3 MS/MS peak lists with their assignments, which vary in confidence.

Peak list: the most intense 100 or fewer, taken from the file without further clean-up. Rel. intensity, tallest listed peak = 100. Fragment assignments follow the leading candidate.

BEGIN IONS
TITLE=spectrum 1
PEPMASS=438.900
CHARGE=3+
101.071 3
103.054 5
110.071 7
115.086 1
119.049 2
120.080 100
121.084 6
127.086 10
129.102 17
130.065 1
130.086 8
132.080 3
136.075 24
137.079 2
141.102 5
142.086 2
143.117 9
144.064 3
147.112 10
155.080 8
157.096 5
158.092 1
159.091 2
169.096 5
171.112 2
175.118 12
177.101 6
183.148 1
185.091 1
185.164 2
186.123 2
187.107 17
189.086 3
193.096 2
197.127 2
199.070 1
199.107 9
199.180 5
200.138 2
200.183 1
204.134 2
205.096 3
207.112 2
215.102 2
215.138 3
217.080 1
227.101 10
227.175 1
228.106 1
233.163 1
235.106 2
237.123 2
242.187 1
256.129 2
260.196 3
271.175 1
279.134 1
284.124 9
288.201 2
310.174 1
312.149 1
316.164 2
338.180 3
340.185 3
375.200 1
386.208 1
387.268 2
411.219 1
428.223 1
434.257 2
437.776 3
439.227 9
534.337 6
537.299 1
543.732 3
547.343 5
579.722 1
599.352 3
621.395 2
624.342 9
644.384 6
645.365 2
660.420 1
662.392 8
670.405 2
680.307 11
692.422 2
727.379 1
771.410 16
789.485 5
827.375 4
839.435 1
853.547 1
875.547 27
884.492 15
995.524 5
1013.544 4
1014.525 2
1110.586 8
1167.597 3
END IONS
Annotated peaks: y1 +R (175.12), y2 +Y (338.18), y4 +K[+57.0215]T (624.34), y5 +F (771.41), y5²⁺ (386.21), y6 +L (884.49), y7 +E (1013.54), y8 +P (1110.59), y9 +G (1167.60), b2 +FG (205.10), y1-NH3 (158.09), y7-H2O (995.52), a2 (177.10), int. GP-CO (127.09), int. GP (155.08), int. PE-CO (199.11), int. PE (227.10), int. GPE (284.12), int. PEL (340.19), imm. F (120.08), imm. Y (136.08), imm. F iso1 (121.08), imm. Y iso1 (137.08), int. PE iso1 (228.11)
Potential peptides:
* FGPELFK[+57.0215]TYR	likely

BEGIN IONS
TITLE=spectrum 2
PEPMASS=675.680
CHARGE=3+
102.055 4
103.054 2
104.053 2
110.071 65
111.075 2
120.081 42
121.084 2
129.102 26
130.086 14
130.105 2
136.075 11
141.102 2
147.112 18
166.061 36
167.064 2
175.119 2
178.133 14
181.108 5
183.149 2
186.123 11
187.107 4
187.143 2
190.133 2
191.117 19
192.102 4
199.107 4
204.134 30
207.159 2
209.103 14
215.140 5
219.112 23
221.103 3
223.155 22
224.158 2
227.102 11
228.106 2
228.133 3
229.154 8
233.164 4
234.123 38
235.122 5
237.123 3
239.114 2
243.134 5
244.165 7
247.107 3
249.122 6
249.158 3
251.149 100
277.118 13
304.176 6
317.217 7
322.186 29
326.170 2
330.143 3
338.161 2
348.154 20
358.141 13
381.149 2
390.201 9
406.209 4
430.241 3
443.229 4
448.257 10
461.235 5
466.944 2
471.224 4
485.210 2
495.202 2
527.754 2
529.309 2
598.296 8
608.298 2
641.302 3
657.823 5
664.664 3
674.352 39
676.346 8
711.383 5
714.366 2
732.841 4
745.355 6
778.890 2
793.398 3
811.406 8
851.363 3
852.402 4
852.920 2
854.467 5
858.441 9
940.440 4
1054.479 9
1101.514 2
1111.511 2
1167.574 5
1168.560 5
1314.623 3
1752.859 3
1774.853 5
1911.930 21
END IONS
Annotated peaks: none made
Potential peptides: none found

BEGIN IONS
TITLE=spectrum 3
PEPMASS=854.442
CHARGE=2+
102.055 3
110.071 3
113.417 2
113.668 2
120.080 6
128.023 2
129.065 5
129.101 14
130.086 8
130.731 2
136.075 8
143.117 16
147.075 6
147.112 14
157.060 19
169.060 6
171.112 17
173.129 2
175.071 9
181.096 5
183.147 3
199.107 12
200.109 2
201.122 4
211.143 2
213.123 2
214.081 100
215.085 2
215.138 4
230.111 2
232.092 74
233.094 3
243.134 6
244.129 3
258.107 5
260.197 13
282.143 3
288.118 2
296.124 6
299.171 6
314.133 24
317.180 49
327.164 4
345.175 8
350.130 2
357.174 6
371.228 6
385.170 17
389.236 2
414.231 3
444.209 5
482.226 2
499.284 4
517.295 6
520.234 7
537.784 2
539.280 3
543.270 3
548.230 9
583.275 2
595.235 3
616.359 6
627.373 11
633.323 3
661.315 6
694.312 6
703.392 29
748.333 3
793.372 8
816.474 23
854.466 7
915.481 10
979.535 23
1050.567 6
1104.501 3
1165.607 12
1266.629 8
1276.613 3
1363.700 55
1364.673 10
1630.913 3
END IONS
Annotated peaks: y1 +K (147.11), y3 +E[+14.0157]V (389.24), y4 +Q (517.30), y5 +V (616.36), y6 +S (703.39), y7 +L (816.47), y8 +Y (979.54), y9 +A (1050.57), y10 +D (1165.61), y11 +T (1266.63), y12 +P (1363.70), b2 +SS (175.07), b3 +G (232.09), b4 +L (345.18), b6 +PT (543.27), y1-H2O (129.10), y1-NH3 (130.09), y3-H2O (371.23), y4-H2O (499.28), b2-H2O (157.06), b3-H2O (214.08), b4-H2O (327.16), a2 (147.08), a4 (317.18), int. GL-CO (143.12), int. GL (171.11), int. LS-CO (173.13), int. PT-H2O (181.10), int. LP-CO (183.15), int. PT (199.11), int. LS (201.12), int. LP (211.14), int. E[+14.0157]V-CO (215.14), int. E[+14.0157]V (243.13), int. TDA (288.12), int. PTD-H2O (296.12), int. PTD (314.13), int. DAY (350.13), int. PTDA (385.17), int. PTDAY (548.23), int. PTDAYL (661.32), imm. Y (136.08), int. PT iso1 (200.11), b3-H2O iso1 (215.09), b3 iso1 (233.09)
Potential peptides:
* SSGLPTDAYLSVQE[+14.0157]VK	likely

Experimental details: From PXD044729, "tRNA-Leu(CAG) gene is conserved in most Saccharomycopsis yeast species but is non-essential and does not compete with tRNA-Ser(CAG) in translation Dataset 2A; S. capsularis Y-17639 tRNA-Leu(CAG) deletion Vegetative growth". Species of origin: Saccharomycopsis capsularis. Proteins were digested with trypsin. Source instrument: Q Exactive. Charge deconvolution was applied to those fragments whose charge was readable.